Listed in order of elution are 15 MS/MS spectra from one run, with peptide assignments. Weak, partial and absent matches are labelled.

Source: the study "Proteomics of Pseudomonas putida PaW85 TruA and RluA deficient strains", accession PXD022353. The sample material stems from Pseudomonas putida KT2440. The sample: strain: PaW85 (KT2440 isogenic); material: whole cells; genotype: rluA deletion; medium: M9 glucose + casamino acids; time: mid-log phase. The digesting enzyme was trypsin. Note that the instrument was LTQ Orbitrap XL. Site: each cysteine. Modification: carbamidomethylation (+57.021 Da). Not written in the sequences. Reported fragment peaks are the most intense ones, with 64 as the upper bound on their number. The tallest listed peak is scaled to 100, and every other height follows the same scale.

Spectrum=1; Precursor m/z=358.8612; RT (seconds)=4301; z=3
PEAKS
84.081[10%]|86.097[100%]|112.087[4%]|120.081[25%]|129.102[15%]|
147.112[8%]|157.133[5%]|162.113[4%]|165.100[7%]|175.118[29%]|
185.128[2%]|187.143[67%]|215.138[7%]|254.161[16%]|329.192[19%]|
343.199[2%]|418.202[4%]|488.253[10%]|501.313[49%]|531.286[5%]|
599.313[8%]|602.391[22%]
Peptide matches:
#1 VLRDDFPGR (confident)
Chemical formula: C47H75N15O14 | Mass error: -0.0 ppm | Bonds covered: 4 of 8 | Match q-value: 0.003
Peak identities:
175.118,y1
329.192,y3
165.100,y3²⁺
488.253,y8²⁺
599.313,b5
86.097,imm L/I
112.087,imm R-NH3
120.081,imm F

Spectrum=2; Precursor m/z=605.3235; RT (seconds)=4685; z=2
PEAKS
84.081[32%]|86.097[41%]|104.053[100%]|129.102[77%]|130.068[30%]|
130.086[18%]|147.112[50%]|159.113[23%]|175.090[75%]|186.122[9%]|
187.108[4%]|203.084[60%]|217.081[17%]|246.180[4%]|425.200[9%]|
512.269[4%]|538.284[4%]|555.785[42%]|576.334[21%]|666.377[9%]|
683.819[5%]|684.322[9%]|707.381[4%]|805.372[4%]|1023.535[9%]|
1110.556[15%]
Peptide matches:
#1 VSDEIKIYDK (confident)
Chemical formula: C54H88N12O19 | Mass error: +3.0 ppm | Bonds covered: 6 of 9 | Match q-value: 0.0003
Peak identities:
147.112,y1
425.200,y3
538.284,y4
666.377,y5
1023.535,y8
512.269,y8²⁺
1110.556,y9
555.785,y9²⁺
187.108,b2
129.102,y1-H2O
130.086,y1-NH3
159.113,a2
84.081,imm K-NH3
86.097,imm L/I

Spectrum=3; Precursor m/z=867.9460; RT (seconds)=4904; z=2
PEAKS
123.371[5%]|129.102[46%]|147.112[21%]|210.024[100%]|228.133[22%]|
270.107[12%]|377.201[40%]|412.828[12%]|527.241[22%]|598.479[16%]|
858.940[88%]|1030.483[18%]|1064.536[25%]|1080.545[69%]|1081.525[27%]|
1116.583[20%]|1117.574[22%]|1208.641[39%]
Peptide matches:
#1 GPDEKKDVTFQLTEK (fairly confident)
Chemical formula: C76H123N19O27 | Mass error: -3.5 ppm | Bonds covered: 5 of 14 | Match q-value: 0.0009
Peak identities:
147.112,y1
377.201,y3
1080.545,y9
1208.641,y10
270.107,b3
527.241,b5
129.102,y1-H2O
858.940,prec-H2O²⁺

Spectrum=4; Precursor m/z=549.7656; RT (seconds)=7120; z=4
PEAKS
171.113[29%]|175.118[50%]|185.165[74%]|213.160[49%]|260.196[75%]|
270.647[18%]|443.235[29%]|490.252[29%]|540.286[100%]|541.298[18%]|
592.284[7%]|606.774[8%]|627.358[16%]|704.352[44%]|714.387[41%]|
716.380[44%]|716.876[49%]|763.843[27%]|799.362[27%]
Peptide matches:
#1 VLESAVANAEHNEGADVDDLK (fairly confident)
Chemical formula: C91H146N26O37 | Mass error: -0.4 ppm | Bonds covered: 7 of 20 | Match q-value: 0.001
Peak identities:
260.196,y2
490.252,y4
704.352,y6
606.774,y11²⁺
763.843,y14²⁺
799.362,y15²⁺
213.160,b2
185.165,a2
171.113,internal AV

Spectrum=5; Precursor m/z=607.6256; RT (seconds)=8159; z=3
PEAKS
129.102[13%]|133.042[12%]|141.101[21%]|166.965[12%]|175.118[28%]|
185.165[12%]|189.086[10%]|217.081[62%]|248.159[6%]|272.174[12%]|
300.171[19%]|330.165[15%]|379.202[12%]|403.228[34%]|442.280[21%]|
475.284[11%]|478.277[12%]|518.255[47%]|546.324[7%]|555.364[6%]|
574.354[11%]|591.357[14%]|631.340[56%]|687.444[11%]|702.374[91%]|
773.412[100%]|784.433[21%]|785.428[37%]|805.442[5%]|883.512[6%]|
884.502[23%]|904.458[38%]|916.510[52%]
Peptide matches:
#1 QAITSAGAGCMAALDVER (fairly confident)
Chemical formula: C73H125N23O27S2 | Mass error: -0.4 ppm | Bonds covered: 7 of 17 | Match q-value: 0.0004
Peak identities:
175.118,y1
403.228,y3
518.255,y4
631.340,y5
702.374,y6
773.412,y7
904.458,y8
189.086,internal TS
133.042,imm C(cam)

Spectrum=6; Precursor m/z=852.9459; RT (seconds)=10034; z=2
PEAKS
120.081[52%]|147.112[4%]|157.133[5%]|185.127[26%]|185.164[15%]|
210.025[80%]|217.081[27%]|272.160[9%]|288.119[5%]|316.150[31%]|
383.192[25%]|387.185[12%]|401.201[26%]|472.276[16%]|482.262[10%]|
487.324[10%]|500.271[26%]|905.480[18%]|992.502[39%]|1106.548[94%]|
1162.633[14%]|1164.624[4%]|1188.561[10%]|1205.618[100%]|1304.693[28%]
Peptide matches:
#1 LASEVVNSSEAMNLLK (confident)
Chemical formula: C72H125N19O26S | Mass error: +0.5 ppm | Bonds covered: 9 of 15 | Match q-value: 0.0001
Peak identities:
147.112,y1
487.324,y4
905.480,y8
992.502,y9
1106.548,y10
1205.618,y11
1304.693,y12
185.127,b2
272.160,b3
401.201,b4
500.271,b5
383.192,b4-H2O
482.262,b5-H2O
157.133,a2
472.276,a5
217.081,internal SE
288.119,internal ASE
316.150,internal SEV
387.185,internal ASEV

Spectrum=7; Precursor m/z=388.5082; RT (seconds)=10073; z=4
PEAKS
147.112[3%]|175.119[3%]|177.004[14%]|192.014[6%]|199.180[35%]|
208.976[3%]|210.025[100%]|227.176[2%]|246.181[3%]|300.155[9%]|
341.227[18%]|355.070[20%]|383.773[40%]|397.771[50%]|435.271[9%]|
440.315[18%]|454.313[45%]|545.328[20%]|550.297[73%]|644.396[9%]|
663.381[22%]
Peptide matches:
#1 RRVVLGLIVAEVVK (fairly confident)
Chemical formula: C71H131N21O17 | Mass error: +0.3 ppm | Bonds covered: 6 of 13 | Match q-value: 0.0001
Peak identities:
147.112,y1
246.181,y2
545.328,y5
644.396,y6
341.227,b6²⁺
397.771,b7²⁺
454.313,b8²⁺
300.155,internal VAE

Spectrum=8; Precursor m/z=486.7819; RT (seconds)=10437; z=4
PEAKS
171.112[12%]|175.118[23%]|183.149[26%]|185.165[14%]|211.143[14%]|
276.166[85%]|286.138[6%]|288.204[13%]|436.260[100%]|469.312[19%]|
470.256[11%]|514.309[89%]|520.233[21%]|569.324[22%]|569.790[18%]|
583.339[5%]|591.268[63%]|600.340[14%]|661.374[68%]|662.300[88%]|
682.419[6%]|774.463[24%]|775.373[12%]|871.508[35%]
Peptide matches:
#1 NKILFENLTPLFPNKR (fairly confident)
Chemical formula: C91H146N24O23 | Mass error: -0.4 ppm | Bonds covered: 7 of 15 | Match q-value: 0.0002
Peak identities:
175.118,y1
514.309,y4
661.374,y5
774.463,y6
871.508,y7
436.260,y7²⁺
600.340,y10²⁺
469.312,b4
183.149,internal PL-CO
211.143,internal PL

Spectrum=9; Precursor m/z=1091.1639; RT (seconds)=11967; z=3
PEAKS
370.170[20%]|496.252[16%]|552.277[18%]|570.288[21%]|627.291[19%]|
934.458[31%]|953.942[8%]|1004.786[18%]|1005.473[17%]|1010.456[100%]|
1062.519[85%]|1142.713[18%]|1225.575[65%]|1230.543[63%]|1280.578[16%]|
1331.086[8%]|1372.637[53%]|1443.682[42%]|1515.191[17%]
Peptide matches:
#1 LEPGSQTVFEYDGQNYAFYGAGHLMGTYR (fairly confident)
Chemical formula: C148H207N37O46S | Mass error: -0.5 ppm | Bonds covered: 9 of 28 | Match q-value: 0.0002
Peak identities:
496.252,y4
627.291,y5
934.458,y8
1062.519,y10
1225.575,y11
1372.637,y12
1443.682,y13
1230.543,y21²⁺
1515.191,y27²⁺
1010.456,y27³⁺
370.170,internal PGSQ
570.288,internal PGSQTV

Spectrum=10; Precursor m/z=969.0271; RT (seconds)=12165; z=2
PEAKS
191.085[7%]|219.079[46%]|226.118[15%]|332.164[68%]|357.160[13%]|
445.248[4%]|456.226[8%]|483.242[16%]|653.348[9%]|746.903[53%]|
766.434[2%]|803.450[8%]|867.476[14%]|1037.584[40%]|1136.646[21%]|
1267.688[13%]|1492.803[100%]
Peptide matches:
#1 SMILPQMVGLTIAVHNGR (confident)
Chemical formula: C84H145N25O23S2 | Mass error: +0.5 ppm | Bonds covered: 10 of 17 | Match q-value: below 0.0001
Peak identities:
483.242,y4
653.348,y6
766.434,y7
867.476,y8
1037.584,y10
1136.646,y11
1267.688,y12
1492.803,y14
746.903,y14²⁺
803.450,y15²⁺
219.079,b2
332.164,b3
445.248,b4
191.085,a2
226.118,internal PQ
357.160,internal PQM
456.226,internal PQMV

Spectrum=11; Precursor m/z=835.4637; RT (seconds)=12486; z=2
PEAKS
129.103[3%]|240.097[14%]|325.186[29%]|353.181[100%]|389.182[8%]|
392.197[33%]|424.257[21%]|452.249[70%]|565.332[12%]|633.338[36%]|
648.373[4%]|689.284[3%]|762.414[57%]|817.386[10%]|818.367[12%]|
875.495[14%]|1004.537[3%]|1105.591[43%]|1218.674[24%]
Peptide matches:
#1 [Gln->pyro-Glu]-QQIVITELPYQLNK (confident)
Chemical formula: C77H124N18O23 | Mass error: +2.5 ppm | Bonds covered: 7 of 13 | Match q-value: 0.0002
Peak identities:
762.414,y6
875.495,y7
1004.537,y8
1105.591,y9
1218.674,y10
240.097,b2
353.181,b3
452.249,b4
565.332,b5
129.103,y1-H2O
648.373,b6-H2O
325.186,a3
424.257,a4
389.182,internal PYQ

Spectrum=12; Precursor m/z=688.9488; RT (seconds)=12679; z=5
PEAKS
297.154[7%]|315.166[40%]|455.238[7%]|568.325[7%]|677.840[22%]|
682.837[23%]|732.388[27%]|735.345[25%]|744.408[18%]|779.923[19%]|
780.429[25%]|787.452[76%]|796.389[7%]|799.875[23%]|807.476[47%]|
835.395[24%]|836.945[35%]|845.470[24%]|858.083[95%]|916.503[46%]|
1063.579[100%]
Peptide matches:
#1 GFHLLTSKPVMYIANVAEDGFDNNPHLDVVK (fairly confident)
Chemical formula: C156H238N40O46S | Mass error: -4.6 ppm | Bonds covered: 10 of 30 | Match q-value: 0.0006
Peak identities:
807.476,y7
677.840,y12²⁺
735.345,y13²⁺
799.875,y14²⁺
835.395,y15²⁺
455.238,b4
568.325,b5
744.408,b13²⁺
779.923,b14²⁺
836.945,b15²⁺
1063.579,b10-NH3
780.429,b14²⁺ isotope

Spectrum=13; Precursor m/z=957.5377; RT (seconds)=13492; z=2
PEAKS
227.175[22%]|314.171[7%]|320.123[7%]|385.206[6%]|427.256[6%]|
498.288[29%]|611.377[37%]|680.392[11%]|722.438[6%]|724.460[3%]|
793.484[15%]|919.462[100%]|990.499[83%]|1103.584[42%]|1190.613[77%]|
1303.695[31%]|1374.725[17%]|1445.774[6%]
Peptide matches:
#1 ILLEAALSIAPSAEVFNR (fairly confident)
Chemical formula: C87H144N22O26 | Mass error: -0.7 ppm | Bonds covered: 8 of 17 | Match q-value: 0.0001
Peak identities:
919.462,y8
990.499,y9
1103.584,y10
1190.613,y11
1303.695,y12
1374.725,y13
1445.774,y14
227.175,b2
611.377,b6
724.460,b7
793.484,b8-H2O
314.171,internal LEA
385.206,internal LEAA
427.256,internal LLEA

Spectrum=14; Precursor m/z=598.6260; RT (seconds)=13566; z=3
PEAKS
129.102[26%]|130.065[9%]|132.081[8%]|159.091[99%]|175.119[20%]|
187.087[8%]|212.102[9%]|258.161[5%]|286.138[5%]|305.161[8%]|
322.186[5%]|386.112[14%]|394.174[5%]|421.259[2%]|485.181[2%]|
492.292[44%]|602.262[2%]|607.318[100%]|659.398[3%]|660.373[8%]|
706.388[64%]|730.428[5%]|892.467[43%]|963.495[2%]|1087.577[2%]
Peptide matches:
#1 ENCVVAGTAWVDAVFR (confident)
Chemical formula: C79H120N22O24S | Mass error: -0.3 ppm | Bonds covered: 9 of 15 | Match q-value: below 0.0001
Peak identities:
175.119,y1
322.186,y2
421.259,y3
492.292,y4
607.318,y5
706.388,y6
892.467,y7
963.495,y8
602.262,b5
305.161,y2-NH3
386.112,b3-H2O
485.181,b4-H2O
286.138,internal VDA
159.091,imm W

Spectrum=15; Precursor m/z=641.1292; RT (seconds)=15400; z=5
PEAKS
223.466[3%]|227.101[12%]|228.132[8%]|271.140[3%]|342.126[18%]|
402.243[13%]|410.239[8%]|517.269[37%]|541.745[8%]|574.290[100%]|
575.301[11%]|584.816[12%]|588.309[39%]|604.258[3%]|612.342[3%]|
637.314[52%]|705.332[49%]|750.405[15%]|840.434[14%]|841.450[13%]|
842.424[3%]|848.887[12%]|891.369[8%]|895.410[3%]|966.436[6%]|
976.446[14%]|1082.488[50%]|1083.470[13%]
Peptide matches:
#1 GGGVVLEPIMKVEVVTPEDYLGDVMGDLNR (tentative)
Peak identities:
402.243,y3
517.269,y4
574.290,y5
705.332,y6
976.446,y9
271.140,b4
227.101,internal EP
228.132,internal LN
342.126,internal PED